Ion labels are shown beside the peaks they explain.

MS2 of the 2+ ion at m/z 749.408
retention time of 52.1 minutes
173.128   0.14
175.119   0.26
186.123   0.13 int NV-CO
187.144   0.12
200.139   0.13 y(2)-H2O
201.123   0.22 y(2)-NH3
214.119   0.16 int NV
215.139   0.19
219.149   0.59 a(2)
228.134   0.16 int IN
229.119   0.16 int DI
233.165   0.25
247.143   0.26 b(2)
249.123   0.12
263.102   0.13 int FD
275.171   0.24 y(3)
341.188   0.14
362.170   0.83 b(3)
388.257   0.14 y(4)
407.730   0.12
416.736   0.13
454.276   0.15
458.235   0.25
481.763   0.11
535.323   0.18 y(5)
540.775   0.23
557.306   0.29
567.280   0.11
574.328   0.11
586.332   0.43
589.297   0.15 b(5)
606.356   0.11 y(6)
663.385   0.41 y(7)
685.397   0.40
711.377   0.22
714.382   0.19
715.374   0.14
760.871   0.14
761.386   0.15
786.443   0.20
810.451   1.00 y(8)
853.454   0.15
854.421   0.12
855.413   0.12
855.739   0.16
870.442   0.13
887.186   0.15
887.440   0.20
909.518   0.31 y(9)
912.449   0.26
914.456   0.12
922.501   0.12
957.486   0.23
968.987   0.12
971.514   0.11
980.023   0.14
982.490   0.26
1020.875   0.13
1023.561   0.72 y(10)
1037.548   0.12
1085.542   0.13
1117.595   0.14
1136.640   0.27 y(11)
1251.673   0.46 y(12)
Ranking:
  VFDINVFGAFLGAK	very high
Formula: C73H108N16O18 | Calculated mass: 1496.8028 Da | Bond coverage: 10 of 13 | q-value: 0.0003 | Order not fixed by the main ion series: V1-F2, G12-K14

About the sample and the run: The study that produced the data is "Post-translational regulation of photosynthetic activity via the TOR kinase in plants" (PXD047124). The sample analysed here came from Nicotiana benthamiana. Conditions of this sample: material: leaf; treatment: vehicle (DMSO). Digestion: trypsin. Instrument: Q Exactive, HCD.